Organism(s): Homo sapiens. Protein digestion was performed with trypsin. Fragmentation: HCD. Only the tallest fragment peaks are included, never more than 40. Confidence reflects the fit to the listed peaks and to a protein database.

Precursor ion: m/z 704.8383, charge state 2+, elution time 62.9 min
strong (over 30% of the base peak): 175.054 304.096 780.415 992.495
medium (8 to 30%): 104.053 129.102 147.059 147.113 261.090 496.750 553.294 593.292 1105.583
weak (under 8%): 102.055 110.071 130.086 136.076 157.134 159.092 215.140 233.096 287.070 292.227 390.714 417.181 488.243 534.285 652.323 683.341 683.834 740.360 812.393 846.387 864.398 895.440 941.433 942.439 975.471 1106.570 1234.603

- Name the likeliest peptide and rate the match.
  [Carbamyl]-MELPDYRQWK
Reliability: 99%

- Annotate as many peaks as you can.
    102.06 imm E
  104.05 imm M
  129.10 y(1)-H2O+
  130.09 y(1)-NH3+
  136.08 imm Y
  147.06 a(1)+
  147.11 y(1)+
  159.09 imm W
  175.05 b(1)+
  304.10 b(2)+
  390.71 y(5)++
  417.18 b(3)+
  488.24 y(7)-NH3++
  496.75 y(7)++
  553.29 y(8)++
  780.42 y(5)+
  846.39 internal PDYRQW
  895.44 y(6)+
  975.47 y(7)-NH3+
  992.50 y(7)+
  1105.58 y(8)+

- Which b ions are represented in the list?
  b1, b2 and b3.

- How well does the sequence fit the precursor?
  m/z (calc) = 704.8375; error = +1.1 ppm.